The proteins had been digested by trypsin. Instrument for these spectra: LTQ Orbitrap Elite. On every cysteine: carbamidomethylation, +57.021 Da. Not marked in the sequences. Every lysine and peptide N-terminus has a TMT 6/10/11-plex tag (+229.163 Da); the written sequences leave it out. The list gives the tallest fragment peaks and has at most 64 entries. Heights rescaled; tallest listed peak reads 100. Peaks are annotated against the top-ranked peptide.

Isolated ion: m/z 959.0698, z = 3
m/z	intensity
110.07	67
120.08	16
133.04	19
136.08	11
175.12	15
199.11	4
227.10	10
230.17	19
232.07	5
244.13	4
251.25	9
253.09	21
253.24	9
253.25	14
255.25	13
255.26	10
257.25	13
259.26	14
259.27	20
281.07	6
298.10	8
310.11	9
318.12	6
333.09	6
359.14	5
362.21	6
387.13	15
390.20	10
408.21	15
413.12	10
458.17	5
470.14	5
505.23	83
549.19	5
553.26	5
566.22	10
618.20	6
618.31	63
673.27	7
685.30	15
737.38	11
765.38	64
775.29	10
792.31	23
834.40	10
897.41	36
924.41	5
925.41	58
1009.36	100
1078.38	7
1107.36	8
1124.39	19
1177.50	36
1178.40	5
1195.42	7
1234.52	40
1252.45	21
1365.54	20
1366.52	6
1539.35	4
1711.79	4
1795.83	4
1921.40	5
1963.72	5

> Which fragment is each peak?
y1 175.12
y4 566.22
y6 792.31
y8 1009.36
y9 1124.39
y10 1195.42
y11 1252.45
y12 1365.54
b1 390.20
b2 505.23
b3 618.31
b4 765.38
b5 925.41
b7 1177.50
b8 1234.52
y2-NH3 318.12
y4-NH3 549.19
y6-NH3 775.29
y9-NH3 1107.36
y10-NH3 1178.40
a1 362.21
a4 737.38
a5 897.41
int PE-CO 199.11
int PE 227.10
int CA 232.07
int HD 253.09
int CH 298.10
int HDG 310.11
int N(deam)GC 333.09
int CPE 387.13
int CHD 413.12
int PECA 458.17
int CHDG 470.14
int PECAC 618.20
immonium H 110.07
immonium F 120.08
immonium C(cam) 133.04
immonium Y 136.08
whole tag 230.17

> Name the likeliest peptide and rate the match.
CN(deam)LFCHDGYILGAN(deam)GCPECACR
Chance of being right: 0.99